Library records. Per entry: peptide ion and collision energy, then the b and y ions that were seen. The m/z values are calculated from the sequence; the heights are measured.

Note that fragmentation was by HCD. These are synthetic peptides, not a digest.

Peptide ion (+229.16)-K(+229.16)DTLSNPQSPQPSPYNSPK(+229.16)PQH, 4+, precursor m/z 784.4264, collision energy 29
	156.077 ... 125 y1
	351.731 ... 125 b2++
	381.188 ... 250 y3
	418.253 ... 125 y5++
	461.769 ... 62 y6++
	518.790 ... 62 y7++
	559.335 ... 437 b6++
	569.300 ... 62 y13+++
	648.849 ... 562 y9++
	671.890 ... 500 b8++
	673.348 ... 187 y16+++
	715.406 ... 999 b9++
	740.891 ... 687 y11++
	827.962 ... 812 b11++
	835.499 ... 187 y5
	853.447 ... 312 y13++
	896.963 ... 125 y14++
	918.839 ... 125 b19+++
	920.004 ... 250 b13++
	922.531 ... 62 y6
	993.876 ... 62 b21+++
	1009.518 ... 62 y16++
	1117.662 ... 125 b6
	1296.690 ... 125 y9

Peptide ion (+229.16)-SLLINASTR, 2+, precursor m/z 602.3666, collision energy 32
	175.119 ... 999 y1
	276.167 ... 80 y2
	317.202 ... 519 b1
	363.199 ... 60 y3
	430.286 ... 400 b2
	543.370 ... 859 b3
	548.279 ... 240 y5
	656.454 ... 629 b4
	661.363 ... 350 y6
	770.497 ... 659 b5
	774.447 ... 400 y7
	841.534 ... 360 b6
	887.531 ... 420 y8
	928.567 ... 280 b7

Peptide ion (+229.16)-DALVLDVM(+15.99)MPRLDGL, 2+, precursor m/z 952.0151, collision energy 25
	345.197 ... 140 b1
	416.234 ... 90 b2
	529.318 ... 200 b3
	628.387 ... 210 b4
	670.388 ... 90 y6
	741.471 ... 100 b5
	743.902 ... 30 b11++
	801.429 ... 40 y7
	856.498 ... 490 b6
	857.957 ... 999 b13++
	886.468 ... 100 b14++
	948.464 ... 60 y8
	955.566 ... 80 b7
	1047.533 ... 290 y9
	1102.602 ... 30 b8
	1162.559 ... 90 y10
	1233.642 ... 80 b9
	1275.644 ... 110 y11
	1374.712 ... 60 y12
	1487.796 ... 40 y13
	1558.833 ... 50 y14